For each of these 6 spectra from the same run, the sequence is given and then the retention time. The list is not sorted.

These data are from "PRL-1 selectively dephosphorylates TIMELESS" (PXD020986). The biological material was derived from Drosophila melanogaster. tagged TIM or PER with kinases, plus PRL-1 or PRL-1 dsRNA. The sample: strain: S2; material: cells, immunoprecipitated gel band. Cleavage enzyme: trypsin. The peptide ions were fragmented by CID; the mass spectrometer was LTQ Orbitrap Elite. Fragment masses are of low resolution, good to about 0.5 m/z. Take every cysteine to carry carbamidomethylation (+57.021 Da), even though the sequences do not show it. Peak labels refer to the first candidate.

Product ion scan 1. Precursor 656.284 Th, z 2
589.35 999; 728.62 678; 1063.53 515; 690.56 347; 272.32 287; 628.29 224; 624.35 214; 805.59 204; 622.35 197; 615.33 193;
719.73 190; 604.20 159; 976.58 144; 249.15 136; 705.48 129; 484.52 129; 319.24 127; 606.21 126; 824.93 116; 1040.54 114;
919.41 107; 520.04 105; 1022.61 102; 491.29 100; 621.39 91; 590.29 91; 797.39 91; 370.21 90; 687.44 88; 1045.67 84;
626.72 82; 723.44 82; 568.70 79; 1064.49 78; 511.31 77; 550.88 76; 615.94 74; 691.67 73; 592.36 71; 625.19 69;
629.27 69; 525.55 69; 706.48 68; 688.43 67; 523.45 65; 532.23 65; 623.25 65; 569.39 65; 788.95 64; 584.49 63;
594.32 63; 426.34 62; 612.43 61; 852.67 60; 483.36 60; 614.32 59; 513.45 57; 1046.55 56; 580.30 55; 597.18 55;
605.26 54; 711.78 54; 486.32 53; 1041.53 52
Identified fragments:
  249.15 b2
  272.32 y2
  589.35 y5
  590.29 y5 M+1
  594.32 a6
  604.20 b6-H2O
  606.21 y11^2
  622.35 b6
  623.25 b6 M+1
  690.56 y6
  691.67 y6 M+1
  705.48 b7-H2O
  723.44 b7
  805.59 y7
  919.41 y8
  976.58 y9
  1022.61 b10-H2O
  1040.54 b10
  1041.53 b10 M+1
  1045.67 y10-H2O
  1063.53 y10
  1064.49 y10 M+1
Peptide: TM[+15.9949]SGNDTPGYPR
Certainty: 99%
RT: 26.1 min

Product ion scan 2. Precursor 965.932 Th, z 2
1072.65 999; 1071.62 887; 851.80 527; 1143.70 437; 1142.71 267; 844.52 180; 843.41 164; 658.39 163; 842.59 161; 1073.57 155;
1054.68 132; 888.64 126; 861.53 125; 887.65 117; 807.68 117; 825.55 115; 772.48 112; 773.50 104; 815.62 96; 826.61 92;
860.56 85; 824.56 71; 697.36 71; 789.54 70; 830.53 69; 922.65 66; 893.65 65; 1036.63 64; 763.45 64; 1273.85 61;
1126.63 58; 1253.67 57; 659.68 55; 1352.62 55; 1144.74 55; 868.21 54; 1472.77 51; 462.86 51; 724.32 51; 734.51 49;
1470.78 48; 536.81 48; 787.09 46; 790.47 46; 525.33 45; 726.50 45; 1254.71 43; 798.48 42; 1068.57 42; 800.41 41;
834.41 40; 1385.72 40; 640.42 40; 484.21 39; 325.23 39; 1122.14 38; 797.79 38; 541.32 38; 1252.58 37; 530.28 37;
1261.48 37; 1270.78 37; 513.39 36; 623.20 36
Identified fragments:
  513.39 y4-NH3
  640.42 y5-H2O
  658.39 y5
  772.48 b7-NH3
  787.09 y15^2
  789.54 b7
  790.47 b7 M+1
  815.62 y16^2
  830.53 y7
  842.59 b8-H2O
  843.41 b8-NH3
  860.56 b8
  887.65 y8
  1054.68 y10-NH3
  1071.62 y10
  1142.71 y11
  1252.58 y12-H2O
  1253.67 y12-NH3
  1254.71 y12-NH3 M+1
  1270.78 y12
Peptide: WDGTSNQAPSGGDQQLNR
Certainty: 99%
RT: 33.0 min

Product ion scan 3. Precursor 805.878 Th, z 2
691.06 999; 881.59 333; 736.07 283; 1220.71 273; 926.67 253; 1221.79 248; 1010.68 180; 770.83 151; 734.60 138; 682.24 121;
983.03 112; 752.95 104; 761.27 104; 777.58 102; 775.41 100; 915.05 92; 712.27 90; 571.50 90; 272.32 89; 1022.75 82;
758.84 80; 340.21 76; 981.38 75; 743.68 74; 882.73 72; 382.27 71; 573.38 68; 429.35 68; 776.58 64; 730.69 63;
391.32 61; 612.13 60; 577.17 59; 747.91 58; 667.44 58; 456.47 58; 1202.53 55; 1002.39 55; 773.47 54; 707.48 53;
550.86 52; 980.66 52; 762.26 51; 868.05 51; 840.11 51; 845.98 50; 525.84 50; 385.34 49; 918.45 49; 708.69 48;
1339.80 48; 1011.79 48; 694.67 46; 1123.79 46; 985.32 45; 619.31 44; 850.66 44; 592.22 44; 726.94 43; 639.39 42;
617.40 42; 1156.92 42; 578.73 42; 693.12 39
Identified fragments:
  272.32 y2
  385.34 y3
  391.32 b3
  456.47 y4
  571.50 y5
  573.38 a5
  682.24 y11-H2O^2
  691.06 y11^2
  734.60 y6
  881.59 y7
  882.73 y7 M+1
  1010.68 y8
  1011.79 y8 M+1
  1123.79 y9
  1220.71 y10
  1221.79 y10 M+1
  1339.80 b11
Peptide: TECPLEFYDALPR
Certainty: 99%
RT: 66.7 min

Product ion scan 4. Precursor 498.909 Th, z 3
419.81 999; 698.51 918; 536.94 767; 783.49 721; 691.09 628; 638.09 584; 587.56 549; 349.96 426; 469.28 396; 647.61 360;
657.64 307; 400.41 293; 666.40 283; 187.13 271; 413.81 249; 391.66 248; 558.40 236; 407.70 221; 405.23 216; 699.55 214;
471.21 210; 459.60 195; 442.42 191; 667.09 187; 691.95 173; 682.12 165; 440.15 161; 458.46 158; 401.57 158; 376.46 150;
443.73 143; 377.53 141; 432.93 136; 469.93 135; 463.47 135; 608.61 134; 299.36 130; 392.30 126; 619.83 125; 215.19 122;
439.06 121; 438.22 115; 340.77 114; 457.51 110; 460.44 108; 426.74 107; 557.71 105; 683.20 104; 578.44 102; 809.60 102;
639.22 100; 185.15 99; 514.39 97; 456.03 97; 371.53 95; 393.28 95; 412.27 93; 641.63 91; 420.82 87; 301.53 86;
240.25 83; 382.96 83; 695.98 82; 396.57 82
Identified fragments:
  349.96 y6^2
  400.41 y7^2
  443.73 y8^2
  514.39 y4
  536.94 y10^2
  587.56 y11^2
  638.09 y12^2
  666.40 y13^2
  698.51 y6
  699.55 y6 M+1
Peptide: YGTTVSSTPSHTTR
Certainty: 99%
RT: 24.1 min

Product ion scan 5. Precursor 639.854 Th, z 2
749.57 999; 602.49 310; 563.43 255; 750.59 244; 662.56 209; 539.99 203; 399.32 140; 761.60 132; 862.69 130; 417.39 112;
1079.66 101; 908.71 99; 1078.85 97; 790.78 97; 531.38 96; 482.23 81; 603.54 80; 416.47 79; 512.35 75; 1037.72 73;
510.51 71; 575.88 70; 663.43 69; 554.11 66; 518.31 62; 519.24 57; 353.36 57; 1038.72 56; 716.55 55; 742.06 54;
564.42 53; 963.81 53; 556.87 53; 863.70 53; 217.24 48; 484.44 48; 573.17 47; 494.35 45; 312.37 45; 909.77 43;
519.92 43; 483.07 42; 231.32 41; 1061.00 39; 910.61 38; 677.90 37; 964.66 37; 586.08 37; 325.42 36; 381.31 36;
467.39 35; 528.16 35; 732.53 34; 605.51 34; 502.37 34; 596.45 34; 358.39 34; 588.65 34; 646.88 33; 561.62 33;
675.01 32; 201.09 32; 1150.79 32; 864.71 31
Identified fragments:
  399.32 b4-H2O
  416.47 y3
  417.39 b4
  512.35 b5-H2O
  531.38 y4
  539.99 y9^2
  596.45 y10^2
  602.49 y5
  603.54 y5 M+1
  732.53 y6-NH3
  749.57 y6
  750.59 y6 M+1
  862.69 y7
  963.81 y8
  964.66 y8 M+1
  1078.85 y9
Peptide: SLDTIFADLKR
Certainty: 99%
RT: 67.3 min

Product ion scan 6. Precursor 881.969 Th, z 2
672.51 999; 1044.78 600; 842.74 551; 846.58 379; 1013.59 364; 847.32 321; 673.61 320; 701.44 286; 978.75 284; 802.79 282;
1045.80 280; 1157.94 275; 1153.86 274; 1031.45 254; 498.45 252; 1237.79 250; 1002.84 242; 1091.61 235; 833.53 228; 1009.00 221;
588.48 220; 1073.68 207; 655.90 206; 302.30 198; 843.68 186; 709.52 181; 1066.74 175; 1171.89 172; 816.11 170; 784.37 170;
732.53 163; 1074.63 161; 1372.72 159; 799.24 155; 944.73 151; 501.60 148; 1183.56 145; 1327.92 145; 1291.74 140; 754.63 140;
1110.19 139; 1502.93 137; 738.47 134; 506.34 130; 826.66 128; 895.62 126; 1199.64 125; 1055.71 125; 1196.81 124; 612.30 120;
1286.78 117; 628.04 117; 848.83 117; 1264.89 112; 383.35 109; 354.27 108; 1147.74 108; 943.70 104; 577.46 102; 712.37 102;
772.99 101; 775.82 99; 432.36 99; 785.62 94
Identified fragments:
  302.30 b3-H2O
  588.48 b6-H2O
  672.51 y6
  673.61 y6 M+1
  701.44 b7-H2O
  842.74 y8
  843.68 y8 M+1
  846.58 y16^2
  943.70 y9
  978.75 b10
  1044.78 y10
  1045.80 y10 M+1
  1073.68 b11-H2O
  1074.63 b11-H2O M+1
  1091.61 b11
  1157.94 y11
  1171.89 b12-NH3
  1372.72 y13 or b14
Peptide: ATFASQITTGIPIAESR
Certainty: 99%
RT: 70.5 min